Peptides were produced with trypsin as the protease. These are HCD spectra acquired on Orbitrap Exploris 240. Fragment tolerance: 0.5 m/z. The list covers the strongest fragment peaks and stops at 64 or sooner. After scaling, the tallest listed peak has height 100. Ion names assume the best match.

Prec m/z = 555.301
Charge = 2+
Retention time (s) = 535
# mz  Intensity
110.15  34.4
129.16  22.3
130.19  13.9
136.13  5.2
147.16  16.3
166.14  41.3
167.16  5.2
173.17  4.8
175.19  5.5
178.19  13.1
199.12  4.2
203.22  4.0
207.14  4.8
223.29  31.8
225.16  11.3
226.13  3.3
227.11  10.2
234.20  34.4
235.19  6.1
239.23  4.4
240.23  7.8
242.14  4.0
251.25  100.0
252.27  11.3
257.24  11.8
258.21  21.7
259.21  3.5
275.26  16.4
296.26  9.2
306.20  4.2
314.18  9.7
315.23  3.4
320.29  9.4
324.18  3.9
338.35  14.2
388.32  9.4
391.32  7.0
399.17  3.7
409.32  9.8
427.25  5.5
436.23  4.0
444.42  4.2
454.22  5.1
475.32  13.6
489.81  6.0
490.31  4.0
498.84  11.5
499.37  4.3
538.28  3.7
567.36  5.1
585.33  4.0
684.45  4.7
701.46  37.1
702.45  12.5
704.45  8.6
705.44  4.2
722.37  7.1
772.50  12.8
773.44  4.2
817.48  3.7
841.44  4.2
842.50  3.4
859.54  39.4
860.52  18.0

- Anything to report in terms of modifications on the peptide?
  None.

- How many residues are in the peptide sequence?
  The peptide is 10 residues long.

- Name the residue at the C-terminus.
  K, lysine.

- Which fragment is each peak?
  H immonium at 110.15; y1-H2O at 129.16; y1 at 147.16; a2 at 223.29; b2 at 251.25; y2-H2O at 257.24; y2-NH3 at 258.21; y2 at 275.26; b3-H2O at 320.29; b3 at 338.35; y3 at 388.32; b4-H2O at 391.32; b4 at 409.32; y4 at 475.32; y9 2+ at 498.84; y6-NH3 at 684.45; y6 at 701.46; y6 isotope at 702.45; b7-H2O at 704.45; b7-H2O isotope at 705.44; b7 at 722.37; y7 at 772.50; y7 isotope at 773.44; b8-H2O at 817.48; y8-H2O at 841.44; y8 at 859.54; y8 isotope at 860.52

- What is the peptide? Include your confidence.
  LHSAPESLQK
Confidence in the match: 0.99
Alternative assignments: n/a